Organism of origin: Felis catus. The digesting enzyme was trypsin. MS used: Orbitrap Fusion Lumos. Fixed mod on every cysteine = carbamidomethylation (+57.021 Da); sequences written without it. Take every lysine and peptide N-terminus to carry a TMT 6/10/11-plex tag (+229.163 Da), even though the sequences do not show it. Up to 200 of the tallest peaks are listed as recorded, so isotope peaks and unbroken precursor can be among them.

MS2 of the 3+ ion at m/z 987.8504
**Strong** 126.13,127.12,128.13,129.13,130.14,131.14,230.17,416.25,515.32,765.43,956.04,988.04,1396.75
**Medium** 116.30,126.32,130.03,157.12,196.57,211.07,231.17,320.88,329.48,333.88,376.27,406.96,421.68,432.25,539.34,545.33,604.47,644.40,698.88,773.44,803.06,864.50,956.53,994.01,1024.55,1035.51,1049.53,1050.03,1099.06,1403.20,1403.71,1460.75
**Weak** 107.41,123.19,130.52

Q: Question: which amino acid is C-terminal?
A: It is lysine (K).

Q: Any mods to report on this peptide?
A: None.

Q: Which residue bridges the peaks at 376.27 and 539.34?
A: gap=163.07; residue=tyrosine (Y); residue mass=163.06

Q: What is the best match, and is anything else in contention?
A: MAIVESDTEEENYKVPEYK
Posterior probability: 0.99

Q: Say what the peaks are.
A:
  126.13 reporter
  127.12 reporter
  128.13 reporter
  129.13 reporter
  130.14 reporter
  131.14 reporter
  230.17 intact tag
  231.17 intact tag isotope
  376.27 y1
  432.25 b2
  539.34 y2
  545.33 b3
  644.40 b4
  765.43 y4
  773.44 b5
  864.50 y5
  994.01 y12^2
  1049.53 b14^2
  1050.03 b14^2 isotope
  1099.06 b15^2

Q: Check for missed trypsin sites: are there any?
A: Total missed: 1 (after K14).

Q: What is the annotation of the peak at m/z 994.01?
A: The peak at m/z 994.01 comes from y12^2, that is, the last 12 residues (TEEENYKVPEYK), charge 2+.

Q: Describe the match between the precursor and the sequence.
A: Since the calculated m/z is 987.8505, the error works out to -0.1 ppm.